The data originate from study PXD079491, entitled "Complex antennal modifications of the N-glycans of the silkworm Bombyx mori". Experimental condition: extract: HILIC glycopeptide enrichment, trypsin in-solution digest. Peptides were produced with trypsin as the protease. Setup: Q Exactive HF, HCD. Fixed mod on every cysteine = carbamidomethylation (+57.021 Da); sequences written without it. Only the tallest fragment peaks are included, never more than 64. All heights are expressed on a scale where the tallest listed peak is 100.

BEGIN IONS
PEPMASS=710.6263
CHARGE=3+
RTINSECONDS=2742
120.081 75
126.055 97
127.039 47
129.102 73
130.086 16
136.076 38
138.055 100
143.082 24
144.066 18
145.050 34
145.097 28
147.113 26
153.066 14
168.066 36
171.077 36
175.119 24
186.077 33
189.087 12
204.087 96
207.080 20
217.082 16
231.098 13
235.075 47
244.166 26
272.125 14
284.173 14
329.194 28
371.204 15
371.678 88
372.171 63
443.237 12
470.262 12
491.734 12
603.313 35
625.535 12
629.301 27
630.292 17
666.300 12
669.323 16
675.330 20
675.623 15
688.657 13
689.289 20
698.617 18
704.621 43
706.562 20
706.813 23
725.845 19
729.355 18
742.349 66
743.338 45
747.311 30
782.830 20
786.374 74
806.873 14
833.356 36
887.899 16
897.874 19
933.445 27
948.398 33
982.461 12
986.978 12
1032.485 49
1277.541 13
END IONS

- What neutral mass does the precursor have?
  From (m/z − 1.00728) × 3 we get 2128.857 Da.

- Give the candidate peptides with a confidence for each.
  M(+15.99)STETASEDDNFGTEQSHK (confidence 99%)

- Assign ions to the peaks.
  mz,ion
120.081,F immonium
786.374,y7
129.102,y1-H2O
235.075,b2
704.621,parent-H2O+++
171.077,b2-CH4SO
833.356,y15++
948.398,y17++
747.311,y13++
933.445,y8
147.113,y1
782.830,y14++
689.289,parent-CH4SO+++
207.080,a2
897.874,y16++
729.355,y6
130.086,y1-NH3
371.204,y3
284.173,y2
272.125,b3-CH4SO
1277.541,y11